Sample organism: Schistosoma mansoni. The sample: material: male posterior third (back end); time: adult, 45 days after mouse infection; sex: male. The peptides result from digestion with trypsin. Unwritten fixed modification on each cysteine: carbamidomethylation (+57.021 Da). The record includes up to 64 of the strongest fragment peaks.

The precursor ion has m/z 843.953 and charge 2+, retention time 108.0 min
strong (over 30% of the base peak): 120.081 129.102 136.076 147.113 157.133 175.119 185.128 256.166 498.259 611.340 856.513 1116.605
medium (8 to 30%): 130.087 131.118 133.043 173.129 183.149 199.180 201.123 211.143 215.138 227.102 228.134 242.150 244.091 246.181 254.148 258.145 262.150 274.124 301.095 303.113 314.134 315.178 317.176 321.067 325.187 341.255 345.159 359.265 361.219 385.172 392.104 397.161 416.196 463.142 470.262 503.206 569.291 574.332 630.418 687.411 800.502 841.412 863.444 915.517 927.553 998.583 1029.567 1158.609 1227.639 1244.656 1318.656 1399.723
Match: LAAICCAAPESAIIVK [almost certain]
Formula: C73H127N19O22S2 | Explained intensity: 54% | Bond coverage: 11 of 15
Annotated peaks: 129.10 y1-H2O; 130.09 y1-NH3; 133.04 immonium C(cam); 147.11 y1; 157.13 a2; 185.13 b2; 246.18 y2; 256.17 b3; 303.11 CAA internal; 314.13 PES internal; 341.26 y3-H2O; 345.16 AIC internal; 359.27 y3; 385.17 APES internal; 392.10 CCA internal; 416.20 AAIC internal; 463.14 CCAA internal; 498.26 PESAI internal; 611.34 PESAII internal; 630.42 y6; 856.51 y8; 927.55 y9; 998.58 y10; 1158.61 y11; 1318.66 y12
Likely also present: SDIQQSNDLLNVVSR (2+), giving 175.12 y1; 262.15 y2; 361.22 y3; 574.33 y5; 687.41 y6; 800.50 y7; 1029.57 y9; 1116.61 y10; 1244.66 y11